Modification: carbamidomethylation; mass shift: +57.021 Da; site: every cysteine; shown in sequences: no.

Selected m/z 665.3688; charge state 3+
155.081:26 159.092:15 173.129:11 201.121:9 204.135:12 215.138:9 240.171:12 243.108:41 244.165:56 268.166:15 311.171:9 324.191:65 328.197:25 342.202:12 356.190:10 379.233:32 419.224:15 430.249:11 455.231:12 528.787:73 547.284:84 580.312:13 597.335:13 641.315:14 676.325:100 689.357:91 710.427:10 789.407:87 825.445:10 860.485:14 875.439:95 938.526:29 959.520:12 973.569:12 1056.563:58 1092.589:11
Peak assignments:
204.135 → y(2) +GK
419.224 → y(4) +SQ
547.284 → y(6) +GA
676.325 → y(7) +E
789.407 → y(8) +I
959.520 → y(10) +GI
1056.563 → y(11) +P
528.787 → y(11)++
243.108 → b(3) +GAN
356.190 → b(4) +I
597.335 → b(6) +QL
710.427 → b(7) +L
825.445 → b(8) +D
938.526 → b(9) +L
1092.589 → b(11) +PG
580.312 → b(6)-NH3
328.197 → a(4)
155.081 → int. PG
268.166 → int. LPG
342.202 → int. LLD
Peptide candidates:
1. GANIQLLDLPGIIEGASQGK (99%)
Modifications: none; Elemental formula: C87H148N24O29; Monoisotopic mass: 1993.0844 Da; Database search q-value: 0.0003

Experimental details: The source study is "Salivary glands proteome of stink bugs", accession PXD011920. Sample details: material: salivary glands (mature females); extract: soluble protein, trypsin digest. The peptides come from proteins digested with trypsin. Acquisition instrument: Q Exactive Plus.